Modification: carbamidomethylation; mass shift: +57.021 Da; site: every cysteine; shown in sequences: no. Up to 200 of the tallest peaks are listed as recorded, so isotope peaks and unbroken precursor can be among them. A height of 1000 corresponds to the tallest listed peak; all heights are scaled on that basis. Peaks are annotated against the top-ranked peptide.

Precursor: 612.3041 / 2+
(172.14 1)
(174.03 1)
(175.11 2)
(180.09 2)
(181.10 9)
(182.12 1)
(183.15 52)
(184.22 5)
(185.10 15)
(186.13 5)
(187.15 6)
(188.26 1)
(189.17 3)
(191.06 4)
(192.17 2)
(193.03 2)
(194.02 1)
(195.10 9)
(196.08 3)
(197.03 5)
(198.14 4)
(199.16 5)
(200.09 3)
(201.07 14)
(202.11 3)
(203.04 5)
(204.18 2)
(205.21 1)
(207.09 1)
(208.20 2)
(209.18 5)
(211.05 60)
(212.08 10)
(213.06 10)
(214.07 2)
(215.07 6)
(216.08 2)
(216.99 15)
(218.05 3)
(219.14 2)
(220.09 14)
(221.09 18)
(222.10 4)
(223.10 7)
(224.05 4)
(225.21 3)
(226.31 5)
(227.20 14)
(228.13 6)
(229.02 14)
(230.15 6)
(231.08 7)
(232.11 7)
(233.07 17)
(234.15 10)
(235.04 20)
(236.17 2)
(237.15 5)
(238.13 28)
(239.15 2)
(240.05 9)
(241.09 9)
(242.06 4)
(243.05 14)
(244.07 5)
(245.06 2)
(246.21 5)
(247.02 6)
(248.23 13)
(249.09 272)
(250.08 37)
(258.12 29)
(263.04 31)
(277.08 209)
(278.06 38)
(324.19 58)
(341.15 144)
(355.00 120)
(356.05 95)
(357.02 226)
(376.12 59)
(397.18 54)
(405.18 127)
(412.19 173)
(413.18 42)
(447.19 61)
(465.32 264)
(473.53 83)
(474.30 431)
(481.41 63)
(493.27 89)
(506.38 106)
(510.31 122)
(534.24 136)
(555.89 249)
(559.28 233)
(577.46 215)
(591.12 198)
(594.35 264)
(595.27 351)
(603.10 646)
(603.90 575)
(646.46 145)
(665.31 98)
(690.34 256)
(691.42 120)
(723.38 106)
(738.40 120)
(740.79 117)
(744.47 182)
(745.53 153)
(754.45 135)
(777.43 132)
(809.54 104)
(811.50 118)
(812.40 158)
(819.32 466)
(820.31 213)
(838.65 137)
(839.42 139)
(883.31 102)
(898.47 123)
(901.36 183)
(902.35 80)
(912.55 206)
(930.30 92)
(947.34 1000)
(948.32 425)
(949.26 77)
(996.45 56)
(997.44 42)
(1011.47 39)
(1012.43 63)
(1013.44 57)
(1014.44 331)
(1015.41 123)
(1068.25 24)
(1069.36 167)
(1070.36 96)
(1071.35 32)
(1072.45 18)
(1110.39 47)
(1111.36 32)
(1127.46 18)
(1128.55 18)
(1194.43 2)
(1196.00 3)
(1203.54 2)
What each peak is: y2 +WK(+8) at 341.15; y3 +A at 412.19; y4 +F at 559.28; y5 +M at 690.34; y6 +E at 819.32; y7 +Q at 947.34; y7++ at 474.30; y8 +Y at 1110.39; y8++ at 555.89; b2 +LY at 277.08; b3 +Q at 405.18; b4 +E at 534.24; b5 +M at 665.31; b6 +F at 812.40; b7 +A at 883.31; b8 +W at 1069.36; y2-NH3 at 324.19; a2 at 249.09; precursor-H2O++ at 603.10; y3 M+1 at 413.18; y5 M+1 at 691.42; y6 M+1 at 820.31; y7 M+1 at 948.32; b8 M+1 at 1070.36; y8 M+1 at 1111.36
Peptide call: LYQEMFAWK(+8)
Confidence: secure, 99%
Lower-ranked matches: nothing close
Mods: a heavy SILAC label on K9; Elemental formula: C53[13C]6H82N10[15N]2O14S; Monoisotopic mass: 1222.5936 Da; Precursor error: +0.0 ppm; Intensity explained: 46%; Bond coverage: 8 of 8; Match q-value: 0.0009; Source protein: Cytoplasmic dynein 1 heavy chain 1 (DYNC1H1, Q14204); Location: 982-990; Species: Homo sapiens; Residues the ladder does not order: none

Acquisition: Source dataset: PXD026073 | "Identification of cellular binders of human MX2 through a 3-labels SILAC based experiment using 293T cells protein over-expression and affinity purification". The sample under study is from Homo sapiens. The sample: strain: 293T; material: cell lysate; extract: streptavidin affinity purification. The protein sample was treated with trypsin for digestion. The instrument used was LTQ Orbitrap Velos. MS2 resolution: low (0.5 m/z tolerance).